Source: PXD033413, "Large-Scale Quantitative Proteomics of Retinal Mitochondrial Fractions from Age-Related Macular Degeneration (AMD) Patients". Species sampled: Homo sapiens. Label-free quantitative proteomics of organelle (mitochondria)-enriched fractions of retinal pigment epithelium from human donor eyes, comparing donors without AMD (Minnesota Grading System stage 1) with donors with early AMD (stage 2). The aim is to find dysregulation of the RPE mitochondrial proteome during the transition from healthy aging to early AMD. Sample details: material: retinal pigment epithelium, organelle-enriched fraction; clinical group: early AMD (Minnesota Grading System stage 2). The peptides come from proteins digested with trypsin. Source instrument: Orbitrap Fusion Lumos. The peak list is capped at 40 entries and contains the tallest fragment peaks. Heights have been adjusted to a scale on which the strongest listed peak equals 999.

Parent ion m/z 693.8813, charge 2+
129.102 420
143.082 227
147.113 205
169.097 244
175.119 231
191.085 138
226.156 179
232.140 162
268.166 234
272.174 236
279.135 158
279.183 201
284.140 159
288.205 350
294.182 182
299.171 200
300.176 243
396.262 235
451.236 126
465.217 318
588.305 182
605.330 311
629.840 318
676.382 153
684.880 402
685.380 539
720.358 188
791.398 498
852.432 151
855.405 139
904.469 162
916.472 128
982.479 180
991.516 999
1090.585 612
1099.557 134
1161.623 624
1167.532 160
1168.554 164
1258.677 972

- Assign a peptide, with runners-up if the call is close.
  #1 KPAVSIADSTELR - 0.99

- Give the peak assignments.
  internal PA: 169.097
y1: 175.119
b2: 226.156
internal PAV: 268.166
b3-H2O: 279.183
y2: 288.205
b4: 396.262
y5-NH3: 588.305
y5: 605.330
y12²⁺: 629.840
prec-H2O²⁺: 684.880
prec-NH3²⁺: 685.380
y6: 720.358
y7: 791.398
y8: 904.469
y9: 991.516
y10: 1090.585
b11: 1099.557
y11: 1161.623
y12: 1258.677

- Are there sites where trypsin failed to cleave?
  None were missed.

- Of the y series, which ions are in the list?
  y1, y2, y5, y6, y7, y8, y9, y10, y11 and y12.

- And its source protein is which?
  Striatin-interacting protein 2 (STRIP2, Q9ULQ0), residues 188 to 200.